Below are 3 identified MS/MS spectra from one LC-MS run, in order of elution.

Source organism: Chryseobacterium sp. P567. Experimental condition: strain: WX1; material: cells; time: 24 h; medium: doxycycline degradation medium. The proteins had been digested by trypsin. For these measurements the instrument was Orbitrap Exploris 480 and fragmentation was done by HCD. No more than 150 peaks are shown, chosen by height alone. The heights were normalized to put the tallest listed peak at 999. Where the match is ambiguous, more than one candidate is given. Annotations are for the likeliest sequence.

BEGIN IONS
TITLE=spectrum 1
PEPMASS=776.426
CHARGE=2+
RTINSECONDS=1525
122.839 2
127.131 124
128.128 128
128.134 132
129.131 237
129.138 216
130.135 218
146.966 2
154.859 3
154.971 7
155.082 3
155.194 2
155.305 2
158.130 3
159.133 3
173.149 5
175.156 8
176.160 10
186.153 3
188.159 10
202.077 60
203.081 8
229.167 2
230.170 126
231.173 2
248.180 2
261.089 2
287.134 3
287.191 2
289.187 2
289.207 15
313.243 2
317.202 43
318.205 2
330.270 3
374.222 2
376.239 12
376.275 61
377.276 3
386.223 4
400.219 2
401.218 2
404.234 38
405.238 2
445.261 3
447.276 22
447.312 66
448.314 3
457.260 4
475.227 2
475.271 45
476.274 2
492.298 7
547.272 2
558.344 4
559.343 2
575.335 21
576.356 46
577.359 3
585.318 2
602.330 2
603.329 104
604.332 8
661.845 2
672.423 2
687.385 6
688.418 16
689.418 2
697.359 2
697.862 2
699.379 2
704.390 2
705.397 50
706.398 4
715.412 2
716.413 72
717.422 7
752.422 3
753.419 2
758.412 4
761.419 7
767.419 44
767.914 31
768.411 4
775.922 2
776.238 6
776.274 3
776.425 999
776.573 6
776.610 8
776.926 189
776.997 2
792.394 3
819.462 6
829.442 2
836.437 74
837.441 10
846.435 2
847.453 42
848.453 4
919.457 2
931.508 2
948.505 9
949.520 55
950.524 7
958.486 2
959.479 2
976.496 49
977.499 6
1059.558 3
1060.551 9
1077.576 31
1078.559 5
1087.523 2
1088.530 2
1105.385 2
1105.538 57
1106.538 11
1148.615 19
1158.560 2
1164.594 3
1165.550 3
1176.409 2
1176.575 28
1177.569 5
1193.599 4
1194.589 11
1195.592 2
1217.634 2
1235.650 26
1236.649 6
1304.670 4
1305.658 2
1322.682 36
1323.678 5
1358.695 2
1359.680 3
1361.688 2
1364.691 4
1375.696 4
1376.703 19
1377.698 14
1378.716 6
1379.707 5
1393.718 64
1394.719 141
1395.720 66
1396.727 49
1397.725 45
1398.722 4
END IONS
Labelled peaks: 376.275 is y1, 447.312 is y2, 576.356 is y3, 705.397 is y4, 836.437 is y5, 949.520 is y6, 1077.576 is y7, 1148.615 is y8, 1235.650 is y9, 317.202 is b1, 404.234 is b2, 475.271 is b3, 603.329 is b4, 716.413 is b5, 847.453 is b6, 976.496 is b7, 1105.538 is b8, 1176.575 is b9, 558.344 is y3-H2O, 687.385 is y4-H2O, 931.508 is y6-H2O, 1060.551 is y7-NH3, 1217.634 is y9-H2O, 386.223 is b2-H2O, 457.260 is b3-H2O, 585.318 is b4-H2O, 829.442 is b6-H2O, 958.486 is b7-H2O, 1087.523 is b8-H2O, 1158.560 is b9-H2O, 289.207 is a1, 376.239 is a2, 447.276 is a3, 575.335 is a4, 688.418 is a5, 819.462 is a6, 948.505 is a7, 767.419 is p-H2O^2+, 776.425 is p^2+, 261.089 is int. ME, 287.134 is int. SAQ, 400.219 is int. SAQL, 230.170 is cleaved tag, 127.131 is tag reporter, 128.128 is tag reporter, 128.134 is tag reporter, 129.131 is tag reporter, 129.138 is tag reporter, 130.135 is tag reporter, 231.173 is cleaved tag isotope, 318.205 is b1 isotope, 377.276 is y1 isotope, 405.238 is b2 isotope, 448.314 is y2 isotope, 476.274 is b3 isotope, 559.343 is y3-H2O isotope, 577.359 is y3 isotope, 604.332 is b4 isotope, 689.418 is a5 isotope, 706.398 is y4 isotope, 717.422 is b5 isotope, 767.914 is p-H2O^2+ isotope, 768.411 is p-H2O^2+ 2nd isotope, 776.926 is p^2+ isotope, 837.441 is y5 isotope, 848.453 is b6 isotope, 950.524 is y6 isotope, 977.499 is b7 isotope, 1088.530 is b8-H2O isotope, 1106.538 is b8 isotope, 1177.569 is b9 isotope, 1236.649 is y9 isotope
Proposed sequence: (tmt)-SSAQLMEEAK(tmt) (confident, 99%)
Theoretical neutral mass: 1550.8380 Da

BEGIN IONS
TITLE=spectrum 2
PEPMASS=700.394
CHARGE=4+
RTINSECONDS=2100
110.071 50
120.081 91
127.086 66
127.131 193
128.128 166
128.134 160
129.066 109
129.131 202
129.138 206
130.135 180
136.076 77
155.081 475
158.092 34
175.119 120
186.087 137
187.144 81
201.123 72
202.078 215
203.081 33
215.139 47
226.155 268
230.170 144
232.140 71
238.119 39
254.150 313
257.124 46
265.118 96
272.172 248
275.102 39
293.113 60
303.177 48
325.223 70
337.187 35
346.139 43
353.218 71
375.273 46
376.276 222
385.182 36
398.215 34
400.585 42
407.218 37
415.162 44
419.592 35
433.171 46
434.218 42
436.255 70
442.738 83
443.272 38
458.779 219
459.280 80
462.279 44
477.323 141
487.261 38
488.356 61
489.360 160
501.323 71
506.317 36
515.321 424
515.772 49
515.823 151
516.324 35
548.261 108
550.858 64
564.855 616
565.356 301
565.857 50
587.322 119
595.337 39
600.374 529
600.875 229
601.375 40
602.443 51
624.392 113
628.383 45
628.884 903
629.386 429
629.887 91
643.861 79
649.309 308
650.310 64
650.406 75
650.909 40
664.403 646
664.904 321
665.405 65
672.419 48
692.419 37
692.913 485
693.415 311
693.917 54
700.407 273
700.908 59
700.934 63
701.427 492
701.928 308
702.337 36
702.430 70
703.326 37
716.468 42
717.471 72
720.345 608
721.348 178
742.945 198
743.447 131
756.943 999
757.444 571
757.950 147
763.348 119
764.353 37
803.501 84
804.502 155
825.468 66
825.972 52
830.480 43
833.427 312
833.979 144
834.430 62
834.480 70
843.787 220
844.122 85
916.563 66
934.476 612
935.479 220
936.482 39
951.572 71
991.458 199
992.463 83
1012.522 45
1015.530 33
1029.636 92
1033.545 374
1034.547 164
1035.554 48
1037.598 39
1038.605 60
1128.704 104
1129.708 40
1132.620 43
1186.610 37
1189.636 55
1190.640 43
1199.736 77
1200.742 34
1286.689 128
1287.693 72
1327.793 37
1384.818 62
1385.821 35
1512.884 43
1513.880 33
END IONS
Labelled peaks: 175.119 is y1, 232.140 is y2, 303.177 is y3, 434.218 is y4, 548.261 is y5, 649.309 is y6, 720.345 is y7, 833.427 is y8, 934.476 is y9, 1033.545 is y10, 1132.620 is y11, 1189.636 is y12, 1286.689 is y13, 716.468 is b2, 458.779 is b4^2+, 1029.636 is b5, 515.321 is b5^2+, 1128.704 is b6, 564.855 is b6^2+, 1199.736 is b7, 600.374 is b7^2+, 628.884 is b8^2+, 1327.793 is b9, 664.403 is b9^2+, 1384.818 is b10, 692.913 is b10^2+, 1512.884 is b11, 756.943 is b11^2+, 833.979 is b13^2+, 158.092 is y1-NH3, 702.337 is y7-H2O, 703.326 is y7-NH3, 1015.530 is y10-H2O, 506.317 is b5-H2O^2+, 825.468 is b13-NH3^2+, 127.086 is int. PG-CO, 129.066 is int. AG, 155.081 is int. PG, 186.087 is int. GQ, 187.144 is int. TI-CO, 201.123 is int. VT, 215.139 is int. TI, 254.150 is int. PGV, 257.124 is int. AGQ, 353.218 is int. PGVV, 230.170 is cleaved tag, 127.131 is tag reporter, 128.128 is tag reporter, 128.134 is tag reporter, 129.131 is tag reporter, 129.138 is tag reporter, 130.135 is tag reporter, 459.280 is b4^2+ isotope, 515.823 is b5^2+ isotope, 516.324 is b5^2+ 2nd isotope, 565.356 is b6^2+ isotope, 565.857 is b6^2+ 2nd isotope, 600.875 is b7^2+ isotope, 601.375 is b7^2+ 2nd isotope, 629.386 is b8^2+ isotope, 629.887 is b8^2+ 2nd isotope, 650.310 is y6 isotope, 664.904 is b9^2+ isotope, 665.405 is b9^2+ 2nd isotope, 693.415 is b10^2+ isotope, 693.917 is b10^2+ 2nd isotope, 721.348 is y7 isotope, 757.444 is b11^2+ isotope, 757.950 is b11^2+ 2nd isotope, 825.972 is b13-NH3^2+ isotope, 834.430 is y8 isotope, 834.480 is b13^2+ isotope, 935.479 is y9 isotope, 936.482 is y9 2nd isotope, 1034.547 is y10 isotope, 1035.554 is y10 2nd isotope, 1129.708 is b6 isotope, 1190.640 is y12 isotope, 1200.742 is b7 isotope, 1287.693 is y13 isotope, 1385.821 is b10 isotope, 1513.880 is b11 isotope
Proposed sequence: (tmt)-K(tmt)EAEIVAGAGQPGVVTIATNMAGR (confident, 99%)
Theoretical neutral mass: 2797.5526 Da

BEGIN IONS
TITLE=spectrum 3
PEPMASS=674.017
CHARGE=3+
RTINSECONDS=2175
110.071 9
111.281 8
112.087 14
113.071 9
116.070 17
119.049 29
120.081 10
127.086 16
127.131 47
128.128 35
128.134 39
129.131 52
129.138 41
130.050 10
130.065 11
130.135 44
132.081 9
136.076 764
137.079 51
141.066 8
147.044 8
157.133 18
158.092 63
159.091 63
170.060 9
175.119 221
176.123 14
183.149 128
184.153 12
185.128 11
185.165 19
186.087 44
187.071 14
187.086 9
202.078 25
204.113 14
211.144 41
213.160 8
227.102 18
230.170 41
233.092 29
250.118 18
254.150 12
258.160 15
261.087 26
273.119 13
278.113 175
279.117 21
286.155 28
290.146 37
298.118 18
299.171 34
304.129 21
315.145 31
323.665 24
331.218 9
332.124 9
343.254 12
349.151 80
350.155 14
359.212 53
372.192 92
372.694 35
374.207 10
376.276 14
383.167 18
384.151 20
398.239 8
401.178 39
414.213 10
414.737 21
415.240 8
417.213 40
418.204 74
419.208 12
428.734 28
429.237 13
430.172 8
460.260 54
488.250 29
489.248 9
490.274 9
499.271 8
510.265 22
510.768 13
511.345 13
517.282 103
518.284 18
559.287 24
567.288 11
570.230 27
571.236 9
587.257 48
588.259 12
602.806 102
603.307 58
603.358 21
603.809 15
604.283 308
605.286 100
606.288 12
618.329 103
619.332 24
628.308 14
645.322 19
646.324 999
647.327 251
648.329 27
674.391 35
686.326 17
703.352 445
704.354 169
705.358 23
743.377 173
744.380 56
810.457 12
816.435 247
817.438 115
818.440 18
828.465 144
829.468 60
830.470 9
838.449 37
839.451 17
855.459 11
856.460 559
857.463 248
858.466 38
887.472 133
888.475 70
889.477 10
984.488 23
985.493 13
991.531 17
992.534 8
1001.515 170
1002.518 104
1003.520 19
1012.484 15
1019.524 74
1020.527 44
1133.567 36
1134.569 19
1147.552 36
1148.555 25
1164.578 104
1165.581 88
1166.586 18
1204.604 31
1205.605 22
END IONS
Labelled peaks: 175.119 is y1, 290.146 is y2, 418.204 is y3, 604.283 is y4, 703.352 is y5, 816.435 is y6, 887.472 is y7, 1001.515 is y8, 1164.578 is y9, 359.212 is b1, 460.260 is b2, 517.282 is b3, 646.324 is b4, 743.377 is b5, 856.460 is b6, 1019.524 is b7, 1133.567 is b8, 1204.604 is b9, 158.092 is y1-NH3, 273.119 is y2-NH3, 401.178 is y3-NH3, 587.257 is y4-NH3, 686.326 is y5-NH3, 984.488 is y8-NH3, 1147.552 is y9-NH3, 499.271 is b3-H2O, 628.308 is b4-H2O, 838.449 is b6-H2O, 331.218 is a1, 618.329 is a4, 828.465 is a6, 991.531 is a7, 157.133 is int. AI-CO, 183.149 is int. PI-CO, 185.128 is int. AI, 185.165 is int. IV-CO, 186.087 is int. NA, 187.071 is int. GE, 211.144 is int. PI, 213.160 is int. IV, 227.102 is int. EP, 250.118 is int. YN-CO, 258.160 is int. VW-CO, 278.113 is int. YN, 286.155 is int. VW, 299.171 is int. NAI, 315.145 is int. WQ, 349.151 is int. YNA, 374.207 is int. PIY, 398.239 is int. NAIV, 414.213 is int. VWQ, 430.172 is int. WQD, 488.250 is int. PIYN, 559.287 is int. PIYNA, 112.087 is imm(R-NH3), 136.076 is imm(Y), 159.091 is imm(W), 230.170 is cleaved tag, 127.131 is tag reporter, 128.128 is tag reporter, 128.134 is tag reporter, 129.131 is tag reporter, 129.138 is tag reporter, 130.135 is tag reporter, 137.079 is imm(Y) isotope, 176.123 is y1 isotope, 184.153 is int. PI-CO isotope, 279.117 is int. YN isotope, 350.155 is int. YNA isotope, 419.208 is y3 isotope, 518.284 is b3 isotope, 588.259 is y4-NH3 isotope, 605.286 is y4 isotope, 606.288 is y4 2nd isotope, 619.332 is a4 isotope, 647.327 is b4 isotope, 648.329 is b4 2nd isotope, 704.354 is y5 isotope, 705.358 is y5 2nd isotope, 744.380 is b5 isotope, 817.438 is y6 isotope, 818.440 is y6 2nd isotope, 829.468 is a6 isotope, 830.470 is a6 2nd isotope, 839.451 is b6-H2O isotope, 857.463 is b6 isotope, 858.466 is b6 2nd isotope, 888.475 is y7 isotope, 889.477 is y7 2nd isotope, 985.493 is y8-NH3 isotope, 992.534 is a7 isotope, 1002.518 is y8 isotope, 1003.520 is y8 2nd isotope, 1020.527 is b7 isotope, 1134.569 is b8 isotope, 1148.555 is y9-NH3 isotope, 1165.581 is y9 isotope, 1166.586 is y9 2nd isotope, 1205.605 is b9 isotope
Proposed sequence: (tmt)-ETGEPIYNAIVWQDR (confident, 99%)
Theoretical neutral mass: 2019.0264 Da